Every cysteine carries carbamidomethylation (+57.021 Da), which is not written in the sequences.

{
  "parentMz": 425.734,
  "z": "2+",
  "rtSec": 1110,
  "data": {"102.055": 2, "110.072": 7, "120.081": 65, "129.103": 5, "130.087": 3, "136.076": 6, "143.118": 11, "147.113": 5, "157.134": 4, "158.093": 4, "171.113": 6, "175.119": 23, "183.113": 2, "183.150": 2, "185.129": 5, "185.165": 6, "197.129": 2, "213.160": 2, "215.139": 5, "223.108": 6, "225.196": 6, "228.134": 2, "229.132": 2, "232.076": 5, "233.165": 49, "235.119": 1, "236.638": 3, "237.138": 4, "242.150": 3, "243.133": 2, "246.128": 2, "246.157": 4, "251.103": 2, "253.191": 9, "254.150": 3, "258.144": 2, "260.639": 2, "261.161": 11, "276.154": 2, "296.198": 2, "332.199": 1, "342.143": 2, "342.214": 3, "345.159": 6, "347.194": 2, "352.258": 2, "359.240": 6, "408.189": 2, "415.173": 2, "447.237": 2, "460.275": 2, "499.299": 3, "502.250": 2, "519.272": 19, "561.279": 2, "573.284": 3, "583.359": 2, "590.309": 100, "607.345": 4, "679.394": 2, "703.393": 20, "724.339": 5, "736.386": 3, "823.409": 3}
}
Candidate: FLACLAR, 99%
Theoretical neutral mass: 849.4531 Da | Matched intensity: 69% | Cleavages seen: 6 of 6 | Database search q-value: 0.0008 | Organism: Vibrio cholerae | Observed mass: 849.453 Da | Order not shown by the fragments: none
Peak annotations:
590.309,y5
120.081,imm F
233.165,a2
175.119,y1
703.393,y6
519.272,y4
261.161,b2
359.240,y3
345.159,internal LAC
232.076,internal AC
185.129,internal LA
158.093,y1-NH3
246.157,y2
157.134,internal LA-CO
342.214,y3-NH3
573.284,y5-NH3
502.250,y4-NH3
229.132,y2-NH3
332.199,b3
Probable co-eluting peptide: VLAVAVYNHYK, 3+, precursor 426.24. Ions: y1 147.113, b2 213.160, y3 447.237, y4 561.279, y5 724.339, y6 823.409

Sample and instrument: Sample source (organism): Vibrio cholerae O1 biovar El Tor str. N16961. Sample details: strain: N16961; material: membrane fraction; fraction: gel band 10. The digest was prepared with trypsin. Instrument used: Orbitrap Fusion Lumos.